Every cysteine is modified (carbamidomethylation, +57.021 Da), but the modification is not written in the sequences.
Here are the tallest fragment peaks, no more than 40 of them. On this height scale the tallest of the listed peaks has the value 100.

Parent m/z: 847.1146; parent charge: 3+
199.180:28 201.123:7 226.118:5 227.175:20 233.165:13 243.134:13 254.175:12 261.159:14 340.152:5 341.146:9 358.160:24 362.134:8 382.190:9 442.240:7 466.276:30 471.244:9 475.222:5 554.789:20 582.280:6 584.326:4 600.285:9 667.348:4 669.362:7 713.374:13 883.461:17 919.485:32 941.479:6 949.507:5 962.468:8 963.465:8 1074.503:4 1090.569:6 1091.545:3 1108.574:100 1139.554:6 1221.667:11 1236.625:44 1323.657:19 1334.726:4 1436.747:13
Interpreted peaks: 442.240 (y(4)) | 669.362 (y(6)) | 883.461 (y(8)) | 1108.574 (y(10)) | 554.789 (y(10)^2) | 1221.667 (y(11)) | 1334.726 (y(12)) | 227.175 (b(2)) | 471.244 (b(4)) | 584.326 (b(5)) | 713.374 (b(6)) | 941.479 (b(8)) | 1090.569 (y(10)-H2O) | 1091.545 (y(10)-NH3) | 199.180 (a(2)) | 226.118 (int(PQ)) | 243.134 (int(LE)) | 340.152 (int(LED-H2O)) | 341.146 (int(PQD)) | 358.160 (int(LED))
Best hit: ILEDLEIDYTLLPQDVNLTGHK
Probability: 0.99
Close rivals: none found
Formula: C114H183N27O38
Intensity explained: 55%
Bonds covered: 11 of 21
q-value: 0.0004
Neutral mass: 2538.322 Da

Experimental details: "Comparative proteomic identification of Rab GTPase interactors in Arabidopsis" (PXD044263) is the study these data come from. The material is from Arabidopsis thaliana. Recorded for this sample: strain: Col-0; material: roots; treatment: naphthyl acetic acid; dose: 5 µM; time: 3 days after treatment (17 days growth); medium: 0.3x Murashige and Skoog, 1% sucrose, liquid; extract: anti-GFP co-immunoprecipitation of crosslinked microsomes. Peptides were generated by digestion with trypsin. Instrument = Q Exactive.